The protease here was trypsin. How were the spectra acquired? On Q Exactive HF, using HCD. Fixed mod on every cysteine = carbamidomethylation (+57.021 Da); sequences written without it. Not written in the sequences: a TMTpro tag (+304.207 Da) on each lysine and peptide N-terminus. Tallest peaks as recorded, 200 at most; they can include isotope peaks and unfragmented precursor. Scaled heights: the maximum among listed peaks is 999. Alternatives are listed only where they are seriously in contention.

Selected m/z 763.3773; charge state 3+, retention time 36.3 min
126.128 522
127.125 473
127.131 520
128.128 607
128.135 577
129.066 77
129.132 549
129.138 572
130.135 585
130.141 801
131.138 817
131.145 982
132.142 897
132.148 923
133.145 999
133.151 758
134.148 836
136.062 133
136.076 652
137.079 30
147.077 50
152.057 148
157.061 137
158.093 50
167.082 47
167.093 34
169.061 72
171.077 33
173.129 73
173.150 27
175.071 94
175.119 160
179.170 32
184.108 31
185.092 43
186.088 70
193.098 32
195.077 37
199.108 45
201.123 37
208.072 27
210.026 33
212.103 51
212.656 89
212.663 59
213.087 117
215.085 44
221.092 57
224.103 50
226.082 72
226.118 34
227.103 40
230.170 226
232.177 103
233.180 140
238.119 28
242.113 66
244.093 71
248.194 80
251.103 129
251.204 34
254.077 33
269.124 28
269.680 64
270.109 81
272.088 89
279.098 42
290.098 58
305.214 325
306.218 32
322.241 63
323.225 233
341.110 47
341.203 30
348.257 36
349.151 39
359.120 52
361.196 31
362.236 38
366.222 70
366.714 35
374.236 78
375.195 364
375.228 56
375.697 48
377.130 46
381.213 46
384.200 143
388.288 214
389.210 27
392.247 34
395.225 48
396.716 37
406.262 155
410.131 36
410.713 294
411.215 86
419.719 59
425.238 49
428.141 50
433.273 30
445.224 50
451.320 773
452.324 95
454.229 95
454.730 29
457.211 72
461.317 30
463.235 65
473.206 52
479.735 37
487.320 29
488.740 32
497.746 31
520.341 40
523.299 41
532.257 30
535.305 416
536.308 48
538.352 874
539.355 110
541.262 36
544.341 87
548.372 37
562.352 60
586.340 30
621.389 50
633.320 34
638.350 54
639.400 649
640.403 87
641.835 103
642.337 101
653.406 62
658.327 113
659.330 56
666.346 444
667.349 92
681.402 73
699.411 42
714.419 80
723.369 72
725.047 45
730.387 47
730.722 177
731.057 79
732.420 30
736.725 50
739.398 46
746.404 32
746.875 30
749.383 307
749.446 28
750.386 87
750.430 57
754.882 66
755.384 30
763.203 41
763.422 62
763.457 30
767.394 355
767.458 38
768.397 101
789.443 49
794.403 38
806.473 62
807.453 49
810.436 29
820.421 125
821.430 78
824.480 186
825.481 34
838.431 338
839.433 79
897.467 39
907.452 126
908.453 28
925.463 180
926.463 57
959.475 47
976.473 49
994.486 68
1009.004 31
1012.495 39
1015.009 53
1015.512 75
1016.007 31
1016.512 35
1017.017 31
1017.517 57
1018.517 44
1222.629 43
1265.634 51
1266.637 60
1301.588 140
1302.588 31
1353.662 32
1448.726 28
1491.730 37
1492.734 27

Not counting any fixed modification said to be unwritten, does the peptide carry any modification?
The answer is no.

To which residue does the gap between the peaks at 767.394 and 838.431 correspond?
The gap equals 71.037 and corresponds to alanine (A), which has a residue mass of 71.037.

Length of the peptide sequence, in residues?
It contains 16 residues.

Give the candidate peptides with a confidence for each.
TEMTASSSSDYGQTSK, 99%

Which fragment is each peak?
126.13 tag reporter; 127.13 tag reporter; 127.13 tag reporter; 128.13 tag reporter; 128.14 tag reporter; 129.13 tag reporter; 129.14 tag reporter; 130.14 tag reporter; 130.14 tag reporter; 131.14 tag reporter; 131.15 tag reporter; 132.14 tag reporter; 132.15 tag reporter; 133.15 tag reporter; 133.15 tag reporter; 134.15 tag reporter; 136.08 imm. Y; 137.08 imm. Y 13C; 147.08 int(SS-28); 157.06 int(SS-18); 158.09 int(GQ-28); 175.07 int(SS); 186.09 int(GQ); 193.10 int(YG-28); 221.09 int(YG); 251.10 int(DY-28); 269.68 y(2)^2; 272.09 int(SSD-18); 279.10 int(DY); 290.10 int(SSD); 305.21 intact tag; 306.22 intact tag 13C; 349.15 int(YGQ); 375.23 y(4)-18^2; 377.13 int(SSSD); 406.26 b(1); 451.32 y(1); 452.32 y(1) 13C; 520.34 y(2)-18; 535.31 b(2); 536.31 b(2) 13C; 538.35 y(2); 539.36 y(2) 13C; 621.39 y(3)-18; 638.35 a(3); 639.40 y(3); 640.40 y(3) 13C; 666.35 b(3); 667.35 b(3) 13C; 739.40 a(4); 749.38 b(4)-18; 749.45 y(4)-18; 750.39 b(4)-18 13C; 750.43 y(4)-17; 767.39 b(4); 767.46 y(4); 768.40 b(4) 13C; 806.47 y(5)-18; 807.45 y(5)-17; 810.44 a(5); 820.42 b(5)-18; 821.43 b(5)-18 13C; 824.48 y(5); 825.48 y(5) 13C; 838.43 b(5); 839.43 b(5) 13C; 897.47 a(6); 907.45 b(6)-18; 908.45 b(6)-18 13C; 925.46 b(6); 926.46 b(6) 13C; 994.49 b(7)-18; 1012.50 b(7); 1301.59 b(10); 1302.59 b(10) 13C

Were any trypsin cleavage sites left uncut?
No missed cleavages.

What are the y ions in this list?
y1, y2, y3, y4 and y5.